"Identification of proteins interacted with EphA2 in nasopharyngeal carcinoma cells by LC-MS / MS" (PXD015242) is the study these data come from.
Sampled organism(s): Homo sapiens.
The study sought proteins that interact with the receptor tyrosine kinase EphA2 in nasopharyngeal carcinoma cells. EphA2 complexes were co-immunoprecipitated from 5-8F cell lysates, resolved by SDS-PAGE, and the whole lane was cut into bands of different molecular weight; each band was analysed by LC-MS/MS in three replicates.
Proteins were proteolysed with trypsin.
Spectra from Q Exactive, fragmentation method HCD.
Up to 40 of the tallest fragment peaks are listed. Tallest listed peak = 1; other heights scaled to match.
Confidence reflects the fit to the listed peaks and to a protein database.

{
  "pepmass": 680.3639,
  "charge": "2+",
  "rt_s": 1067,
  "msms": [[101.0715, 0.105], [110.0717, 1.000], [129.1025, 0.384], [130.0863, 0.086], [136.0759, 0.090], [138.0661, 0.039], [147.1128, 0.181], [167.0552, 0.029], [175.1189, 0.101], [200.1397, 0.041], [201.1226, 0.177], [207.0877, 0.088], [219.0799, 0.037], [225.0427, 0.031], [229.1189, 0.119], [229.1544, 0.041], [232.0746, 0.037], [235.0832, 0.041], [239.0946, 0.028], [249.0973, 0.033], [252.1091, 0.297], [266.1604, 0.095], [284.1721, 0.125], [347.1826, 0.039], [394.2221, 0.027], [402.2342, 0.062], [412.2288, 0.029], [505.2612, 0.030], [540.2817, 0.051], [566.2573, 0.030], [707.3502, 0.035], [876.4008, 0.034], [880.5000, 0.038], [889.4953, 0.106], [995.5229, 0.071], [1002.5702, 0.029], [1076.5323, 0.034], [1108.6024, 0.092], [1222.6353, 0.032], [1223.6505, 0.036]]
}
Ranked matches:
  HNLDNLLQQHK - very strong
Modifications: none
Chemical formula: C58H94N20O18
Share of listed intensity explained: 76%
Bonds covered: 9 of 10
Order not fixed by the main ion series: N5-L6
Ion assignments:
101.0715,Imm-Q
110.0717,Imm-H
129.1025,y1-18
130.0863,y1-17
147.1128,y1
201.1226,int(LD-28)
229.1189,int(LD)
235.0832,b2-17
252.1091,b2
266.1604,y2-18
284.1721,y2
347.1826,b3-18
412.2288,y3
540.2817,y4
707.3502,b6
880.5000,y7
995.5229,y8
1076.5323,b9
1108.6024,y9
1222.6353,y10